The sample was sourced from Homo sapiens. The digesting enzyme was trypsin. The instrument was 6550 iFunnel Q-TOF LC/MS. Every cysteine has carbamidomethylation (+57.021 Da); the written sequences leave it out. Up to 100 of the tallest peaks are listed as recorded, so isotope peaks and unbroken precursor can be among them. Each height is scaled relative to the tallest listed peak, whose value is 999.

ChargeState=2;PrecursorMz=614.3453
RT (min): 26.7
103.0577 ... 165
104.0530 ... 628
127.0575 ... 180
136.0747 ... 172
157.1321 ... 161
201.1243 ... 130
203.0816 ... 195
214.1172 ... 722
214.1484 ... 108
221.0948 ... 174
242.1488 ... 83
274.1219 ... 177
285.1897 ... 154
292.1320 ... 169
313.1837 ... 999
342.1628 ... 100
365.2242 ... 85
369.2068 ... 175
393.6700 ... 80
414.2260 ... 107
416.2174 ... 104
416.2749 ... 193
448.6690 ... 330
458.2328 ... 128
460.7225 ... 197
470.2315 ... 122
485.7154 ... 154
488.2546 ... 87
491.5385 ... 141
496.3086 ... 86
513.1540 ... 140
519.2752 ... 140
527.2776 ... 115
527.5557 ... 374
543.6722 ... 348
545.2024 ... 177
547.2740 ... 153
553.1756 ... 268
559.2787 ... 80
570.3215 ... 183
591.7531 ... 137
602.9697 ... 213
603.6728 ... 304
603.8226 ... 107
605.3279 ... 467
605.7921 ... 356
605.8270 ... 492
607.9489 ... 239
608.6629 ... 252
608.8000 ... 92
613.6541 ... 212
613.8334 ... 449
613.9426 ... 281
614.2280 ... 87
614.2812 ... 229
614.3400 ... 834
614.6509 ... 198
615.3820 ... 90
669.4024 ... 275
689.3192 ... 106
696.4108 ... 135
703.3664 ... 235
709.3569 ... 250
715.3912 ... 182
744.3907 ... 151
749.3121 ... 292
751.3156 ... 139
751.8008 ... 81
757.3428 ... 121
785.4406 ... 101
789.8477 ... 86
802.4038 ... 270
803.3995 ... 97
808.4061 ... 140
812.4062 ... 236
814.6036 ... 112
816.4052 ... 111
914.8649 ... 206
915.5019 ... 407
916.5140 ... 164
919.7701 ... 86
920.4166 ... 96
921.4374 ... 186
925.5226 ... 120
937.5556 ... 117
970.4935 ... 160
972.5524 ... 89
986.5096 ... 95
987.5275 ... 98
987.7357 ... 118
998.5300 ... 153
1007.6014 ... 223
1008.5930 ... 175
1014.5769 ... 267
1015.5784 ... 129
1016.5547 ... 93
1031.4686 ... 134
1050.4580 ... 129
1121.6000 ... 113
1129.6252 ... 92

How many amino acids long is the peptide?
The peptide is 12 residues long.

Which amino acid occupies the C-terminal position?
Alanine, written A.

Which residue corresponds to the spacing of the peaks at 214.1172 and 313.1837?
With a residue mass of 99.0684, valine (V) matches the gap of 99.0665.

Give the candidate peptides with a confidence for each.
VNVTVRPGLAMA, confident, 99%

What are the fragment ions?
imm. M 104.0530, b2 214.1172, y2 221.0948, int(GLA) 242.1488, y3-H2O 274.1219, a3 285.1897, y3 292.1320, b3 313.1837, b4 414.2260, y6 559.2787, precursor-NH3^2+ 605.8270, b6 669.4024, y7 715.3912, y9 915.5019, b10 1007.6014, y10 1014.5769, y10 isotope 1015.5784, b11-NH3 1121.6000